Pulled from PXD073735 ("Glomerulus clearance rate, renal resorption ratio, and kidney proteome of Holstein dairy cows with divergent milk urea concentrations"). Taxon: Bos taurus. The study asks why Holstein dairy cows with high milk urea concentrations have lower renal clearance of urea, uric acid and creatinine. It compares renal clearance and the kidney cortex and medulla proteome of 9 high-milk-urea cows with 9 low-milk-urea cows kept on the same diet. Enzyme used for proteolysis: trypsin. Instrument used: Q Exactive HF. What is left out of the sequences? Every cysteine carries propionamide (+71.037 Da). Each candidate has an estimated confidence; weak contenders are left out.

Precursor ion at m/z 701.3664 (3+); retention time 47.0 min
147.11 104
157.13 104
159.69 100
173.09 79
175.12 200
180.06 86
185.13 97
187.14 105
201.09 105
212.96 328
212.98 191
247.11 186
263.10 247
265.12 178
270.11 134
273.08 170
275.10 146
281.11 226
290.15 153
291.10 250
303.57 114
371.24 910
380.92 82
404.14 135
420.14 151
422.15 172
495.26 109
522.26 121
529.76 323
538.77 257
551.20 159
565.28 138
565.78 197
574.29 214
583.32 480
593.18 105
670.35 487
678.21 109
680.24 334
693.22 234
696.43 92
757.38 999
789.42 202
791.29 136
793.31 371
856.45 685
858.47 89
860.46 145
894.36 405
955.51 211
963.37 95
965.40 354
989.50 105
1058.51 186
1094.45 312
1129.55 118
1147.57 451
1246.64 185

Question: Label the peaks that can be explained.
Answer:
757.38: y(7)
371.24: y(3)
856.45: y(8)
670.35: y(6)
583.32: y(5)
1147.57: b(12)
529.76: b(11)-H2O(2+)
538.77: b(11)(2+)
574.29: b(12)(2+)
955.51: y(9)
789.42: b(8)
175.12: y(1)
1058.51: b(11)-H2O
1246.64: b(13)
860.46: b(9)
565.28: b(12)-H2O(2+)
522.26: b(5)
1129.55: b(12)-H2O
495.26: b(10)(2+)
201.09: int(AE)
989.50: b(10)
157.13: a(2)
185.13: b(2)
173.09: int(AE-CO)

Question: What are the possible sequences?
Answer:
1. ALAEHPAVAESAVVSSPDPVR 99%

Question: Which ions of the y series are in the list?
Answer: y1, y3, y5, y6, y7, y8 and y9.